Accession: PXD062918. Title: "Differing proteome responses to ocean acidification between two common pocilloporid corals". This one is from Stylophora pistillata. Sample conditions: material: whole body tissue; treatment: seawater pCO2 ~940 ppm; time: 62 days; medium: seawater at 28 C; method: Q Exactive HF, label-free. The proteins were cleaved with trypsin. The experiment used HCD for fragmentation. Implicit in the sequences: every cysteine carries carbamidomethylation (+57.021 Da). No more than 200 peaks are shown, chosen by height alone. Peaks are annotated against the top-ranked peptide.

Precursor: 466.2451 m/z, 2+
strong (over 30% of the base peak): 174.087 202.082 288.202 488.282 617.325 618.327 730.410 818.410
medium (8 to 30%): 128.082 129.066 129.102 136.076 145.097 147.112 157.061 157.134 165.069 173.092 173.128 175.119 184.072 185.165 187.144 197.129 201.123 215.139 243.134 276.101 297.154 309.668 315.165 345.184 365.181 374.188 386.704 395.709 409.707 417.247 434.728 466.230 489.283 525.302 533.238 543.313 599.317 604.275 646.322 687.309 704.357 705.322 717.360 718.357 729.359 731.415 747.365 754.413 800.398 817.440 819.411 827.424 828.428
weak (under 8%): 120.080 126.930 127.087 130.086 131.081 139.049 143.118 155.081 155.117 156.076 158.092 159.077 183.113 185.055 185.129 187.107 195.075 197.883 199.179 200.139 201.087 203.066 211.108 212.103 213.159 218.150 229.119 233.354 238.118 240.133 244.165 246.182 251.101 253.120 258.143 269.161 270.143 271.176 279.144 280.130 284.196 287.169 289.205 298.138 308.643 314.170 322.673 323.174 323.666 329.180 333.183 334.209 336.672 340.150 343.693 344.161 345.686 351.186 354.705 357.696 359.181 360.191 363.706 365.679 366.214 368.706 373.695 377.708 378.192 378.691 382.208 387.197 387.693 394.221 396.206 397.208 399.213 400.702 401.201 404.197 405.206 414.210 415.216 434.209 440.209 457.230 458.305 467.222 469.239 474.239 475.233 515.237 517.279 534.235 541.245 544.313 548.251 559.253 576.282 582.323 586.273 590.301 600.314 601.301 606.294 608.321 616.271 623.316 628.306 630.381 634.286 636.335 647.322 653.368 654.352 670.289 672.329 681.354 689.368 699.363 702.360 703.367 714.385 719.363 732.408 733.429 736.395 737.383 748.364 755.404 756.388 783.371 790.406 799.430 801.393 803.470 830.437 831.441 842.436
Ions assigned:
| m/z | ion |
|---|---|
| 175.119 | y1 |
| 288.202 | y2 |
| 417.247 | y3 |
| 488.282 | y4 |
| 617.325 | y5 |
| 730.410 | y6 |
| 817.440 | y7 |
| 202.082 | b2 |
| 315.165 | b3 |
| 158.092 | y1-NH3 |
| 271.176 | y2-NH3 |
| 599.317 | y5-H2O |
| 799.430 | y7-H2O |
| 184.072 | b2-H2O |
| 185.055 | b2-NH3 |
| 297.154 | b3-H2O |
| 298.138 | b3-NH3 |
| 174.087 | a2 |
| 287.169 | a3 |
| 314.170 | int(LEA) |
| 401.201 | int(SLEA) |
| 289.205 | y2 M+1 |
| 489.283 | y4 M+1 |
| 618.327 | y5 M+1 |
| 731.415 | y6 M+1 |
Top candidate: NSLEAELR, very strong
Molecular formula: C38H66N12O15 | Monoisotopic mass: 930.4771 Da | Precursor mass error: -1.5 ppm | Share of listed intensity explained: 33% | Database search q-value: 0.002 | Source protein: Lamin-B1 (LMNB1, A0A2B4T224) | Order not shown by the fragments: none